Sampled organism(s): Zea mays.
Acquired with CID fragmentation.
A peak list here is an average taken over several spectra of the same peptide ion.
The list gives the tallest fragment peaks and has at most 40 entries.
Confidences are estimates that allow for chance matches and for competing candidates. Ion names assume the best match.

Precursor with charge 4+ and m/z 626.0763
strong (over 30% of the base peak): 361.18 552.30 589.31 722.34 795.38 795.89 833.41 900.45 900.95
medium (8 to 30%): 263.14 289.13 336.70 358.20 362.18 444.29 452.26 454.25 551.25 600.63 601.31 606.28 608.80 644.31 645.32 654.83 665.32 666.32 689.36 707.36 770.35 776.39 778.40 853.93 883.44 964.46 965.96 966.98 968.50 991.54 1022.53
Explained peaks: 552.30 (y4), 689.36 (y5 +H), 776.39 (y6 +S), 833.41 (y7 +G), 964.46 (y8 +M), 551.25 (y9++ +H), 665.32 (y11++ +DL), 795.38 (y13++ +FL), 900.45 (y15++ +PL), 600.63 (y15+++), 965.96 (y16++ +M), 644.31 (y16+++), 1022.53 (y17++ +L), 361.18 (b3 +NFV), 358.20 (int. PLF), 362.18 (b3 isotope), 900.95 (y15++ isotope)
Rank 1: NFVPLMPLFLDLHMGSHTYLR
Match confidence: confident, 99%
Modified residues: none | Chemical formula: C117H177N29O28S2 | Share of listed intensity explained: 51% | Bond coverage: 12 of 20 | Residues the ladder does not order: N1-V3, P7-L8, F9-L10, D11-L12, T18-R21